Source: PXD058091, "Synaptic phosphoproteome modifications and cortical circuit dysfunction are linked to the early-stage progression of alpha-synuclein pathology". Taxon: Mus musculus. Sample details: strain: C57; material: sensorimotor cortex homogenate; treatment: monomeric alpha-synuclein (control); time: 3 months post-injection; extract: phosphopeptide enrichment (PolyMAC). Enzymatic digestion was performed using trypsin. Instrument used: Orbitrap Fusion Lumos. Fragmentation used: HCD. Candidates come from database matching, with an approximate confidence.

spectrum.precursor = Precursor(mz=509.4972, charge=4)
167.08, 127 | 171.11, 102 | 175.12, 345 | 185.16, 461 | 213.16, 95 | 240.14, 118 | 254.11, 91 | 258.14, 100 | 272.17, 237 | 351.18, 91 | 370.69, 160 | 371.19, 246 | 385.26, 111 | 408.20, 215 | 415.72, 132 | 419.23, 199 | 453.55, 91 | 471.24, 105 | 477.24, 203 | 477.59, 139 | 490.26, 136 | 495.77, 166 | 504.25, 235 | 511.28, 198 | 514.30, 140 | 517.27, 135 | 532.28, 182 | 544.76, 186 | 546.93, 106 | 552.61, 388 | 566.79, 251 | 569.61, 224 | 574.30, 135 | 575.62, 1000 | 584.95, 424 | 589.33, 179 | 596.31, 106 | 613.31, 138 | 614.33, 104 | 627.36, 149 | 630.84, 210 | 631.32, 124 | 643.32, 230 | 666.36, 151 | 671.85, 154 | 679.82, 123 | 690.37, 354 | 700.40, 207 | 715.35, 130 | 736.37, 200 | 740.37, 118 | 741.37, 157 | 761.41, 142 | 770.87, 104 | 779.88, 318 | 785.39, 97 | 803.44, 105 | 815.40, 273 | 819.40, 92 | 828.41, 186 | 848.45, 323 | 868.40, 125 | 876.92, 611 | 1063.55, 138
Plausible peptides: {"VIS[Phospho]PSEDRKQPSNNLDR": "70%", "VISPS[Phospho]EDRKQPSNNLDR": "30%"}
Taxon: Mus musculus
Neutral mass: 2033.960 Da
Fragment annotation, taking the likeliest candidate:
* 175.12 = y1
* 185.16 = a2
* 213.16 = b2
* 408.20 = y7++
* 517.27 = y4
* 552.61 = y14+++
* 613.31 = y5-H2O
* 614.33 = y10++
* 631.32 = y5
* 671.85 = y11++
* 736.37 = y12++
* 770.87 = y13-H2O++
* 779.88 = y13++
* 815.40 = y7
* 819.40 = y14-H2O++
* 828.41 = y14++
Probably co-isolated: GLSATVTGGQK/2 at m/z 509.78, with b2 171.11, b3 258.14, y5 490.26, y6 589.33, y8 761.41, y9 848.45